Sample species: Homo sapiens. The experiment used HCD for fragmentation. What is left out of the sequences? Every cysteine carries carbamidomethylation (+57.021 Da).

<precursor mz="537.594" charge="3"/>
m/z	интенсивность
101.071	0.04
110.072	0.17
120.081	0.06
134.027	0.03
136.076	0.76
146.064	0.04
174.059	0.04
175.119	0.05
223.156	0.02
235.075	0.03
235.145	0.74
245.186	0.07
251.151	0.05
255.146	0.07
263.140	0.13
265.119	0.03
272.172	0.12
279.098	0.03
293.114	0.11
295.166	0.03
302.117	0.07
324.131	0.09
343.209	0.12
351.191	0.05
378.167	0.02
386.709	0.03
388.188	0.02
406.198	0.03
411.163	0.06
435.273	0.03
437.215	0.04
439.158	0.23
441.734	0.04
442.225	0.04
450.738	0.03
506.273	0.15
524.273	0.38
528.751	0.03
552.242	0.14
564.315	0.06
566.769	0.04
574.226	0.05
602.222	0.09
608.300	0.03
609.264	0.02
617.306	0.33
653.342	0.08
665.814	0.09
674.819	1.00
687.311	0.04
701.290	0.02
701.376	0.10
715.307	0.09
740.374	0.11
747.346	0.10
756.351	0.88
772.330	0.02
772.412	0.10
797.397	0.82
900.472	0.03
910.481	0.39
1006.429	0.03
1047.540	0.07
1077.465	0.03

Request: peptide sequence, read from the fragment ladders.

Taking the precursor at m/z 537.594 with its charge of 3+, we get a neutral mass of 1609.760 Da.

y ladder as read from the C-terminus, with water plus a proton (19.018) as the base:
y1 175.119: +156.101 = R
y2 272.172: +97.053 = P
y3 343.209: +71.037 = A
y4 506.273: +163.064 = Y
y5 653.342: +147.069 = F
y6 740.374: +87.032 = S
y7 797.397: +57.023 = G
y8 910.481: +113.084 = L/I
y9 1047.540: +137.059 = H
MH+ minus the last y ion: 563.23 = an open gap

Series: b; read from: N-terminus; start: a proton (1.007):
b2 263.140: +262.133 = a gap that fits V + Y (order open)
b3 378.167: +115.027 = D
b ion 701.290: +323.123 = a gap that fits H + W (order open)

The complement of y 1047.540 lies 186.07 from b 378.167: a gap that fits W, or A + D, or E + G (order open)

That gives [262.133]D[186.07]HLGSFYAPR; these steps do not settle the rest. I and L are not distinguished.

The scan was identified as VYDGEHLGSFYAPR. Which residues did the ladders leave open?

262.133 Da is VY, whose residues add up to 262.132.
186.07 Da is GE, whose residues add up to 186.064.
Total: 1609.753 Da calculated, 1609.760 Da from the precursor.

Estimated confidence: 0.99
Matched peaks:
y1: 175.12
y2: 272.17
y3: 343.21
y4: 506.27
y5: 653.34
y6: 740.37
y7: 797.40
y8: 910.48
y9: 1047.54
y9^2+: 524.27
y11^2+: 617.31
y12^2+: 674.82
y13^2+: 756.35
b2: 263.14
b3: 378.17
b6: 701.29
y2-NH3: 255.15
y11-H2O^2+: 608.30
y12-H2O^2+: 665.81
y13-H2O^2+: 747.35
a2: 235.15
internal-HL-CO: 223.16
internal-HL: 251.15
internal-YD: 279.10
internal-GEH: 324.13
internal-GEHL: 437.22
internal-DGEH: 439.16
immonium H: 110.07
immonium F: 120.08
immonium Y: 136.08